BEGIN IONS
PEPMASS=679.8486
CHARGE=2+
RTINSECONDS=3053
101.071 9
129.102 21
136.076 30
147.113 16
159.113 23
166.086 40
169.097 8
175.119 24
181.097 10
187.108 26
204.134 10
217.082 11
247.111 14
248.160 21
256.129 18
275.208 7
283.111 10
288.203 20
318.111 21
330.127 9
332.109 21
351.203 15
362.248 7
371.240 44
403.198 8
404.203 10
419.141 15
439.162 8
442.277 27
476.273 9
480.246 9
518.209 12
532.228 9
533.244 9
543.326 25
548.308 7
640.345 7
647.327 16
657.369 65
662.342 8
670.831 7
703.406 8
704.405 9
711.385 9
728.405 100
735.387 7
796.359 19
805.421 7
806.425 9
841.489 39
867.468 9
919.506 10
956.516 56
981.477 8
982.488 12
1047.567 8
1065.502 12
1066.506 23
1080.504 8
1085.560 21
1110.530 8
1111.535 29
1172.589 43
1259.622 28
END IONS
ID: VSSEDLANTAPVR
Confidence: 99%
Alternative assignments: none close
PTMs: none
Chemical formula: C56H95N17O22
Monoisotopic mass: 1357.6838 Da
Precursor error: -0.8 ppm
Matched intensity: 53%
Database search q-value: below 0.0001
Observed mass: 1357.683 Da
Explained peaks:
| m/z | ion |
|---|---|
| 728.405 | y7 |
| 657.369 | y6 |
| 956.516 | y9 |
| 371.240 | y3 |
| 1172.589 | y11 |
| 841.489 | y8 |
| 1259.622 | y12 |
| 442.277 | y4 |
| 187.108 | b2 |
| 543.326 | y5 |
| 175.119 | y1 |
| 159.113 | a2 |
| 332.109 | SED internal |
| 1085.560 | y10 |
| 256.129 | b3-H2O |
| 419.141 | SSED internal |
| 518.209 | b5 |
| 217.082 | SE internal |
| 711.385 | y7-NH3 |
| 169.097 | b2-H2O |
| 640.345 | y6-NH3 |

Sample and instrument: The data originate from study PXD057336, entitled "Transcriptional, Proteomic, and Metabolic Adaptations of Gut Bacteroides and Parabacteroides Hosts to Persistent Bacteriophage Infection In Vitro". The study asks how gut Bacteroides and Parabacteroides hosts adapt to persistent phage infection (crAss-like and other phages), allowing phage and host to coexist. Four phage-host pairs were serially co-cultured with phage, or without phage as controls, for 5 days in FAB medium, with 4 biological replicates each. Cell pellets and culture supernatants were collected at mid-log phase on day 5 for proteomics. Digestion was done with trypsin. These are HCD spectra acquired on Orbitrap Exploris 480.